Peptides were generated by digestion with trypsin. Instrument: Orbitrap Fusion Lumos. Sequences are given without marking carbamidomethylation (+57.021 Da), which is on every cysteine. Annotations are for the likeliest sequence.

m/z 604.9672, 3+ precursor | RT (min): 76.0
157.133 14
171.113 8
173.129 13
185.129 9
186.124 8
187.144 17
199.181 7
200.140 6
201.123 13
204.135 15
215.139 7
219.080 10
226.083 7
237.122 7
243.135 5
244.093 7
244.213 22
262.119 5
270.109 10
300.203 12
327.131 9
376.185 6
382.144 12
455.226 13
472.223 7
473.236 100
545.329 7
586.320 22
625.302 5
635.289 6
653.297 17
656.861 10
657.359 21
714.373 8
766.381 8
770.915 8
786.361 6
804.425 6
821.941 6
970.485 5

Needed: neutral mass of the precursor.
Computed: 1811.880 Da. Method: (m/z − 1.00728) × 3.

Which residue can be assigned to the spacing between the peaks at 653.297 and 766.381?
Subtraction gives 113.084, which matches the residue mass of leucine or isoleucine (L/I) (113.084).

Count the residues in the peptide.
17 residues in total.

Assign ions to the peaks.
* 204.135 = y2 +GK
* 376.185 = y4 +GD
* 473.236 = y5 +P
* 237.122 = y5(2+)
* 586.320 = y6 +L
* 657.359 = y7 +A
* 804.425 = y8 +F
* 219.080 = b2 +M(ox)A
* 382.144 = b3 +Y
* 653.297 = b6 +SLA
* 766.381 = b7 +I
* 186.124 = y2-H2O
* 455.226 = y5-H2O
* 635.289 = b6-H2O
* 625.302 = a6
* 157.133 = internal LA-CO
* 173.129 = internal SL-CO
* 185.129 = internal LA
* 201.123 = internal SL
* 215.139 = internal IE-CO
* 226.083 = internal EN-H2O
* 243.135 = internal IE
* 244.093 = internal EN
* 262.119 = internal NF
* 270.109 = internal PGD
* 327.131 = internal PGDG

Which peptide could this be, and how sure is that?
1) M(ox)AYSLAIENFALPGDGK - 99%

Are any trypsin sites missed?
None.

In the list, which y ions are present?
y2, y4, y5, y6, y7 and y8.